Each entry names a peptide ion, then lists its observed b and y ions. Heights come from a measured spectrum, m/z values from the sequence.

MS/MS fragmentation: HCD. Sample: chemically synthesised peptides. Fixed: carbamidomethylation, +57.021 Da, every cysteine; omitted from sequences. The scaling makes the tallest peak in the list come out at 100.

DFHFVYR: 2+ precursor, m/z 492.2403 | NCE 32
(175.119 12) (y1)
(263.103 1) (b2)
(338.182 8) (y2)
(361.193 83) (y5 2+)
(400.162 22) (b3)
(434.727 9) (y6 2+)
(437.251 30) (y3)
(547.230 4) (b4)
(584.319 100) (y4)
(646.298 2) (b5)
(721.378 27) (y5)
(809.362 1) (b6)
(868.446 1) (y6)

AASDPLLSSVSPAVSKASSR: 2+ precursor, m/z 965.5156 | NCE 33
(143.081 8) (b2)
(175.119 3) (y1)
(230.114 5) (b3)
(345.140 13) (b4)
(349.183 6) (y3)
(420.220 8) (y4)
(442.193 8) (b5)
(548.315 5) (y5)
(555.277 24) (b6)
(635.347 21) (y6)
(668.361 25) (b7)
(688.381 7) (y14 2+)
(734.416 6) (y7)
(755.393 8) (b8)
(793.449 52) (y16 2+)
(805.453 2) (y8)
(850.963 3) (y17 2+)
(902.505 62) (y9)
(941.494 3) (b10)
(989.537 86) (y10)
(1088.606 26) (y11)
(1175.638 49) (y12)
(1262.670 100) (y13)
(1375.754 30) (y14)
(1488.838 5) (y15)
(1585.891 8) (y16)

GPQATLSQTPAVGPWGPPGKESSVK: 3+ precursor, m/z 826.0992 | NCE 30
(147.113 22) (y1)
(155.081 24) (b2)
(283.140 33) (b3)
(354.177 36) (b4)
(420.245 17) (y4)
(455.225 19) (b5)
(464.759 26) (y9 2+)
(493.269 21) (y10 2+)
(634.835 29) (y12 2+)
(655.341 10) (b7)
(663.346 53) (y13 2+)
(712.880 13) (y14 2+)
(796.925 100) (y16 2+)
(831.457 20) (y8)
(847.449 39) (y17 2+)
(911.478 18) (y18 2+)
(928.510 70) (y9)
(954.994 61) (y19 2+)
(985.531 46) (y10)
(1062.060 34) (y21 2+)
(1097.579 26) (y22 2+)
(1161.608 13) (y23 2+)
(1268.663 26) (y12)
(1325.685 69) (y13)

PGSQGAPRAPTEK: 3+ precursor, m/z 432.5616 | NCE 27
(147.113 21) (y1)
(155.081 15) (b2)
(242.114 5) (b3)
(276.155 3) (y2)
(370.172 3) (b4)
(399.727 3) (y7 2+)
(463.756 13) (y9 2+)
(498.231 4) (b6)
(510.765 8) (b11 2+)
(527.786 9) (y10 2+)
(571.302 35) (y11 2+)
(575.286 22) (b12 2+)
(599.812 100) (y12 2+)
(798.447 10) (y7)
(926.505 6) (y9)

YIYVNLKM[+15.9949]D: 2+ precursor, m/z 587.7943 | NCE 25
(134.045 1) (y1)
(277.155 54) (b2)
(281.080 7) (y2)
(368.189 1) (y6 2+)
(409.175 13) (y3)
(440.218 18) (b3)
(449.721 11) (y7 2+)
(506.263 2) (y8 2+)
(521.276 1) (b8 2+)
(522.259 7) (y4)
(539.286 3) (b4)
(636.302 30) (y5)
(653.329 2) (b5)
(735.371 24) (y6)
(766.413 4) (b6)
(894.508 2) (b7)
(898.434 100) (y7)
(1011.518 4) (y8)
(1041.544 1) (b8)

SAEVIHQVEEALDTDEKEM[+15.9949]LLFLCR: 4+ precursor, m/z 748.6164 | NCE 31
(159.076 52) (b2)
(175.119 19) (y1)
(288.119 34) (b3)
(335.150 24) (y2)
(383.198 8) (b7 2+)
(387.187 20) (b4)
(432.732 6) (b8 2+)
(448.234 41) (y3)
(497.254 17) (b9 2+)
(500.271 6) (b5)
(561.775 35) (b10 2+)
(595.302 100) (y4)
(597.293 21) (b11 2+)
(613.325 21) (y9 2+)
(637.330 15) (b6)
(677.846 28) (y10 2+)
(708.386 50) (y5)
(735.360 21) (y11 2+)
(765.389 32) (b7)
(785.884 44) (y12 2+)
(821.470 21) (y6)
(831.398 11) (y20 3+)
(843.397 95) (y13 2+)
(864.457 37) (b8)
(899.939 34) (y14 2+)
(935.458 19) (y15 2+)
(939.782 9) (b24 3+)
(945.130 3) (y23 3+)
(968.506 23) (y7)
(993.500 31) (b9)
(999.979 12) (y16 2+)
(1012.476 3) (b18 2+)
(1064.500 10) (y17 2+)
(1085.994 7) (b19 2+)
(1097.548 25) (y8)
(1122.543 31) (b10)
(1178.064 6) (y19 2+)
(1193.580 47) (b11)
(1225.643 6) (y9)
(1469.713 2) (y11)

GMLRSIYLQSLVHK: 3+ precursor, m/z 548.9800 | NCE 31
(147.113 44) (y1)
(189.069 4) (b2)
(284.172 42) (y2)
(292.182 6) (y5 2+)
(329.689 4) (b6 2+)
(356.211 7) (y6 2+)
(383.240 18) (y3)
(411.221 14) (b7 2+)
(412.753 13) (y7 2+)
(458.254 7) (b4)
(467.763 7) (b8 2+)
(494.285 7) (y8 2+)
(496.324 13) (y4)
(545.286 7) (b5)
(575.308 3) (b10 2+)
(583.356 79) (y5)
(658.370 67) (b6)
(672.393 4) (y11 2+)
(711.415 61) (y6)
(728.935 18) (y12 2+)
(749.914 5) (b13 2+)
(821.434 100) (b7)
(824.499 26) (y7)
(934.518 34) (b8)
(987.562 8) (y8)

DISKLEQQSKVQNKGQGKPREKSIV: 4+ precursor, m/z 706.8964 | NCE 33
(118.086 22) (y1)
(229.118 56) (b2)
(231.170 10) (y2)
(316.150 10) (b3)
(556.657 9) (y15 3+)
(557.329 19) (b5)
(599.849 21) (y11 2+)
(628.366 23) (y17 3+)
(663.896 16) (y12 2+)
(666.364 29) (b18 3+)
(686.372 11) (b6)
(720.918 28) (y13 2+)
(750.749 17) (b20 3+)
(756.752 44) (y20 3+)
(784.947 22) (y14 2+)
(794.447 71) (y21 3+)
(828.494 52) (y7)
(834.481 41) (y15 2+)
(836.461 16) (b22 3+)
(837.145 24) (y22 3+)
(866.156 100) (y23 3+)
(898.529 22) (y16 2+)
(903.167 17) (b24 3+)
(942.045 26) (y17 2+)
(1013.610 21) (y9)
(1141.669 14) (y10)
(1198.690 21) (y11)

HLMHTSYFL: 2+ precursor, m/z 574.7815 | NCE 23
(132.102 27) (y1)
(251.150 11) (b2)
(279.170 48) (y2)
(354.168 79) (b6 2+)
(435.700 100) (b7 2+)
(509.234 95) (b8 2+)
(620.297 12) (b5)
(707.329 13) (b6)
(870.393 65) (b7)
(898.413 9) (y7)
(1017.461 31) (b8)

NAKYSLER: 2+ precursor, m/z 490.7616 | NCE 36
(175.119 18) (y1)
(186.087 6) (b2)
(304.162 2) (y2)
(314.182 1) (b3)
(398.222 10) (y6 2+)
(417.246 5) (y3)
(433.740 4) (y7 2+)
(477.246 3) (b4)
(504.278 43) (y4)
(564.278 1) (b5)
(667.341 100) (y5)
(795.436 31) (y6)
(806.404 1) (b7)
(866.473 5) (y7)